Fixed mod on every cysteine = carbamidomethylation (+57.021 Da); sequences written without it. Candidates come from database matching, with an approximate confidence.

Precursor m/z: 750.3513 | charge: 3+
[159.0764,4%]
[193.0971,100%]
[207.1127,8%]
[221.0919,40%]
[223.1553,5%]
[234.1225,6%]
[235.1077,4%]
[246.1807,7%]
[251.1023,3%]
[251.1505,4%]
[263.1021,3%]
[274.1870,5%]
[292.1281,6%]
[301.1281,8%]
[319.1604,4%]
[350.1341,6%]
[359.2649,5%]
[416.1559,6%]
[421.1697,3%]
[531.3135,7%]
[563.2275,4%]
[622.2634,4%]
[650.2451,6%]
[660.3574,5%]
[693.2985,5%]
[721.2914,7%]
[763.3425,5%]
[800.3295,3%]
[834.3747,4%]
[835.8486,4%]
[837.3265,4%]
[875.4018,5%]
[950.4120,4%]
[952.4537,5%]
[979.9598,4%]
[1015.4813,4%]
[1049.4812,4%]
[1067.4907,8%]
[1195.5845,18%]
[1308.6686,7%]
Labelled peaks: {"internal-AS": 159.0764, "a2": 193.0971, "internal-YA-CO": 207.1127, "b2": 221.0919, "internal-HI-CO": 223.1553, "internal-YA": 235.1077, "y2": 246.1807, "internal-HI": 251.1505, "internal-FD": 263.1021, "b3": 292.1281, "internal-YH": 301.1281, "internal-SFD": 350.1341, "y3": 359.2649, "internal-DYH": 416.1559, "internal-ASFD": 421.1697, "y5": 531.3135, "internal-FDYH": 563.2275, "y6": 660.3574, "y8": 952.4537, "y9-H2O": 1049.4812, "y9": 1067.4907, "y10": 1195.5845, "y11": 1308.6686}
Leading candidate: GYASFDYHIKDYEEGDLVK
Confidence: 99%
Could also be: n/a
Modified residues: none
Precursor error: -0.2 ppm
Intensity explained: 77%
Bond coverage: 10 of 18
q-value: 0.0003
Source protein: Elongation factor 4 (lepA, N0AZK4)
Protein positions: 467-485
Observed mass: 2248.032 Da
Order taken from the database: G1-Y2, S4-H8, Y12-E13, G15-D16, V18-K19

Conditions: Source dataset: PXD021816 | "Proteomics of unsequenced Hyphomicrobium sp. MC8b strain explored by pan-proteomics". The sample was taken from Hyphomicrobium sp. MC8b. Experimental condition: strain: MC8b; material: cells; medium: mineral minimal medium; time: exponential phase; genome: PRJEB40967. Enzyme: trypsin. MS/MS acquired on Q Exactive HF.